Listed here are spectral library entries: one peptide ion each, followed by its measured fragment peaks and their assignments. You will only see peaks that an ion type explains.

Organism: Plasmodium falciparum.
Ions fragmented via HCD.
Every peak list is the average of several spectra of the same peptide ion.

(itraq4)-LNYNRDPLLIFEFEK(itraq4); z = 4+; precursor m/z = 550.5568
136.076 5 imm(Y)
145.108 6 intact tag
183.150 3 int(PL-CO)
201.628 3 y2-H2O 2+
211.145 3 int(PL)
230.199 2 a1
233.165 4 int(IF-CO)
249.124 18 int(FE-CO)
258.195 3 b1
259.109 2 int(FE-H2O)
261.160 2 int(IF)
277.119 15 int(FE)
284.168 6 y3 2+
291.216 55 y1
324.229 2 int(PLL)
402.249 19 y2-H2O
403.224 2 b5 2+
420.259 38 y2
460.741 37 b6 2+
509.267 32 b7 2+
535.302 2 b3
565.810 100 b8 2+
567.328 56 y3
622.352 96 b9 2+
678.358 13 y4-H2O
678.894 22 b10 2+
696.372 19 y4
752.427 3 b11 2+
816.952 3 b12 2+
843.441 12 y5
903.448 3 b6-NH3
920.475 8 b6
1102.616 4 a8
1130.613 12 b8
1215.703 5 a9
1243.697 13 b9
Estimated confidence: almost certain

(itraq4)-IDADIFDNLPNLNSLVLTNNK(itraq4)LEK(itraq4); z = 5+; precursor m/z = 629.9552
145.108 7 intact tag
184.072 9 int(NS-H2O)
184.108 7 int(PN-CO)
185.165 7 int(LV-CO)
200.140 11 int(NL-CO)
201.124 7 int(SL)
202.083 12 int(NS)
212.103 44 int(PN)
213.160 6 int(LV)
215.139 5 int(LT)
228.135 8 int(NL)
230.078 15 int(DN)
263.103 14 int(FD)
291.216 25 y1
297.156 5 int(LNS-H2O)
315.167 8 int(LNS)
325.187 20 int(NLP)
373.222 9 b2
377.146 7 int(FDN)
402.249 5 y2-H2O
420.259 10 y2
439.230 9 int(NLPN)
444.258 9 b3
460.296 6 y5 2+
517.317 16 y6 2+
526.263 9 int(PNLNS)
533.345 10 y3
559.286 100 b4
567.841 46 y7 2+
615.377 5 y8-H2O 2+
615.875 6 y8-NH3 2+
624.384 54 y8 2+
644.375 6 a5
662.397 6 y15 3+
665.408 6 y9-NH3 2+
672.370 60 b5
673.918 44 y9 2+
730.463 9 y10 2+
773.975 11 y11 2+
774.478 12 y11 2+ 13C
819.439 11 b6
830.998 10 y12 2+
887.536 6 y13 2+
934.466 22 b7
1048.509 23 b8
1134.679 11 y7
1161.593 10 b9
1247.761 7 y8
Estimated confidence: almost certain

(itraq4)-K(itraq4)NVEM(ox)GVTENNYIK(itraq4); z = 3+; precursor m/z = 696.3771
136.076 16 imm(Y)
145.108 15 intact tag
291.215 100 y1
315.712 9 b3 2+
380.234 17 b4 2+
404.299 57 y2
453.751 13 b5 2+
482.262 36 b6 2+
531.349 7 b2
531.795 17 b7 2+
567.363 17 y3
573.315 16 b8-H2O 2+
582.320 5 b8 2+
630.420 10 b3
681.404 12 y4
690.698 7 precursor-NH3 3+
759.461 10 b4
795.444 12 y5
899.519 5 b6-CH4SO
963.509 5 b6
1025.542 9 y7
Estimated confidence: almost certain

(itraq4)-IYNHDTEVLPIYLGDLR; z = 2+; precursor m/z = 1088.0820
110.072 27 imm(H)
136.076 14 imm(Y)
145.108 39 intact tag
175.119 32 y1
183.150 7 int(LP-CO)
211.145 8 int(LP)
230.198 12 a1
252.110 6 int(NH)
253.094 8 int(HD)
258.194 21 b1
288.204 100 y2
374.208 7 int(PIY)
421.258 6 b2
460.251 7 y4
487.297 6 int(LPIY)
507.306 9 a3
535.301 29 b3
573.339 6 y5
644.366 15 y11 2+
672.362 11 b4
736.403 9 y6
787.385 21 b5
946.539 42 y8
1000.459 8 b7-NH3
1017.479 19 b7
1059.621 19 y9
1116.547 15 b8
1158.692 17 y10
1229.631 9 b9
1287.737 7 y11
1388.783 19 y12
1503.802 13 y13
Estimated confidence: almost certain

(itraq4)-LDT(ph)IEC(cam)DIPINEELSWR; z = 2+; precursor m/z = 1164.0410
145.109 30 intact tag
158.093 4 y1-NH3
159.092 5 imm(W)
175.119 22 y1
183.150 9 int(IP-CO)
200.140 4 int(IN-CO)
201.124 5 int(LS)
211.145 6 int(IP)
216.098 4 int(NE-CO)
226.083 4 int(NE-H2O)
228.135 6 int(IN)
230.198 9 a1
243.134 3 int(IE)
244.093 9 int(NE)
258.194 15 b1
259.093 4 int(EE)
274.119 4 int(SW)
325.187 8 int(PIN)
344.172 5 y2-NH3
361.199 6 y2
373.136 6 int(NEE)
373.221 27 b2
448.230 8 y3
454.229 6 int(PINE)
456.258 100 b3-H3PO4
561.315 15 y4
569.343 22 b4-H3PO4
583.274 9 int(PINEE)
690.358 11 y5
696.358 5 int(PINEEL)
698.386 15 b5-H3PO4
819.401 4 y6
933.445 6 y7
973.442 19 b7-H3PO4
974.437 22 b7-H3PO4 13C
1086.528 7 b8-H3PO4
1126.556 4 y9-NH3
1143.581 40 y9
1256.666 23 y10
1371.692 4 y11
1531.725 6 y12
1660.763 6 y13
Estimated confidence: almost certain